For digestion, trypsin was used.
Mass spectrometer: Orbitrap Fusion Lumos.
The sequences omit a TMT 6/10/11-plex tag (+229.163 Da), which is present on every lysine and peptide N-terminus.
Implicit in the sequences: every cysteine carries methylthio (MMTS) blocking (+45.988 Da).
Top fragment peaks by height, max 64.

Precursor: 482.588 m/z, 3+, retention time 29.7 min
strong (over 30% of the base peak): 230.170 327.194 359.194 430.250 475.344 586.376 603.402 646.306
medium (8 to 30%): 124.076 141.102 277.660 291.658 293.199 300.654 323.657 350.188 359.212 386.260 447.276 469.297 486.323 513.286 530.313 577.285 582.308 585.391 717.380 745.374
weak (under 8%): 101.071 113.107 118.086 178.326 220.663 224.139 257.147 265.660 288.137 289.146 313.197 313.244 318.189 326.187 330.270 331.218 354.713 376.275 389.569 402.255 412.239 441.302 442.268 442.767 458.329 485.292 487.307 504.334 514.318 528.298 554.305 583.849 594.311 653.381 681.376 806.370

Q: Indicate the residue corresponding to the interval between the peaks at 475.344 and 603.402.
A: Gap: 128.058 | Match: glutamine (Q) | Residue mass: 128.059

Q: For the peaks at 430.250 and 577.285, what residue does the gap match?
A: With a residue mass of 147.035, methionine (M) with oxidation matches the gap of 147.035.

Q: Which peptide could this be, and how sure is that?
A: EAM(ox)S(ph)VQKV, 0.99

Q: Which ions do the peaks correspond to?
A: 101.071 is imm. Q; 118.086 is y1; 230.170 is cleaved tag; 331.218 is a1; 359.212 is b1; 402.255 is a2; 412.239 is b2-H2O; 430.250 is b2; 475.344 is y2; 513.286 is b3-CH4SO; 577.285 is b3; 585.391 is y3-H2O; 586.376 is y3-NH3; 603.402 is y3; 646.306 is b4-H3PO4; 745.374 is b5-H3PO4